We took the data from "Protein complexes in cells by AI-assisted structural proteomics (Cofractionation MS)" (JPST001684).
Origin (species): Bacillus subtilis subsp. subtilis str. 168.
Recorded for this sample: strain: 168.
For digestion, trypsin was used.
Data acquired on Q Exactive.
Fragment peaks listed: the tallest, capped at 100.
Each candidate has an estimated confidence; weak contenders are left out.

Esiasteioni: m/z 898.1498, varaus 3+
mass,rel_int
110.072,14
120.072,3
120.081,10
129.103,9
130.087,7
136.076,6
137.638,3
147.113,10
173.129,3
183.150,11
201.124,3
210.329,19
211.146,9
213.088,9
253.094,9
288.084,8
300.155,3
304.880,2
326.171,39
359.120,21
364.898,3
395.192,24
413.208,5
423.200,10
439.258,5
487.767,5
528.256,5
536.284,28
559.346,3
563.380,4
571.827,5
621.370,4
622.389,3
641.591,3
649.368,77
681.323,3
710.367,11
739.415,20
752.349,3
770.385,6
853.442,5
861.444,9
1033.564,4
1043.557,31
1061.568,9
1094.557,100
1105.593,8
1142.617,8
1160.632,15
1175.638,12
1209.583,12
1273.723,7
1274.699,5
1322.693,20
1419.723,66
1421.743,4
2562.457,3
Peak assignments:
110.072 immonium H
129.103 y1-H2O
130.087 y1-NH3
147.113 y1
173.129 internal LS-CO
183.150 internal IP-CO
201.124 internal LS
211.146 internal IP
213.088 internal PD
253.094 b2
326.171 internal IPD
423.200 b4
439.258 internal IIPD
487.767 b9²⁺
536.284 b5
621.370 a6
649.368 b6
710.367 y14²⁺
739.415 y7
853.442 y8
861.444 b8
1033.564 a10
1043.557 b10-H2O
1061.568 b10
1094.557 y11
1142.617 b11-H2O
1160.632 b11
1209.583 y12
1273.723 b12
1322.693 y13
1419.723 y14
Peptide candidates:
  HDAVIIPDLSVLPLDPGSNPSGITHK - 0.99
Modified residues: none
Molecular formula: C120H194N32O38
Theoretical neutral mass: 2691.4232 Da
Mass error: +1.6 ppm
Bond coverage: 15 of 25
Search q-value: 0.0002
Residues the ladder does not order: H1-D2, A3-V4, P7-D8, P16-S18, P20-H25